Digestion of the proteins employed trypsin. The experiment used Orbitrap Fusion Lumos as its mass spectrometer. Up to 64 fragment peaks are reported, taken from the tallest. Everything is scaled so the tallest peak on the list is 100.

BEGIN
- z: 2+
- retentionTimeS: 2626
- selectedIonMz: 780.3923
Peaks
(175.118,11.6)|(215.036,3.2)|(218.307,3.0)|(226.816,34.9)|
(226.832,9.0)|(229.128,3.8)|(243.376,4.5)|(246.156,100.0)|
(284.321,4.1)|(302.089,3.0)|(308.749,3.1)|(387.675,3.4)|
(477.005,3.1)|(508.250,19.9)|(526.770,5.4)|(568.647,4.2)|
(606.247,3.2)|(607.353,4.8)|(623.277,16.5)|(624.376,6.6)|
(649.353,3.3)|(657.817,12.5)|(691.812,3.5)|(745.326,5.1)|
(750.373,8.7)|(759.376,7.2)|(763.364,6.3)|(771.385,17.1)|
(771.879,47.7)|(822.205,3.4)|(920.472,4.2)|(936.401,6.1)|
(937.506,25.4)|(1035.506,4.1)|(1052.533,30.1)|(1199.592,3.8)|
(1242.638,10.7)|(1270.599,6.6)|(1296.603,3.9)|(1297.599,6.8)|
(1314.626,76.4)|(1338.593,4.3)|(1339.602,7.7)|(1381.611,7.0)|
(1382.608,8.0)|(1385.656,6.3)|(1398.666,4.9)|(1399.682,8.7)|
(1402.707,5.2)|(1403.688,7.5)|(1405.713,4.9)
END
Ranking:
#1 (tmtpro)-YRPTDDFDAR (0.99)
Monoisotopic mass: 1558.7701 Da
Bonds covered: 6 of 9
Precursor neutral mass: 1558.770 Da
Order not fixed by the main ion series: Y1-R2, P3-D5
Peak labels:
- 175.118: y1
- 229.128: y2-17
- 246.156: y2
- 508.250: y4
- 526.770: b6^2+
- 606.247: y5-17
- 607.353: b2-17
- 623.277: y5
- 624.376: b2
- 657.817: b8^2+
- 771.385: parent-18^2+
- 771.879: parent-17^2+
- 920.472: b5-17
- 936.401: y8
- 937.506: b5
- 1035.506: b6-17
- 1052.533: b6
- 1199.592: b7
- 1297.599: b8-17
- 1314.626: b8
- 1385.656: b9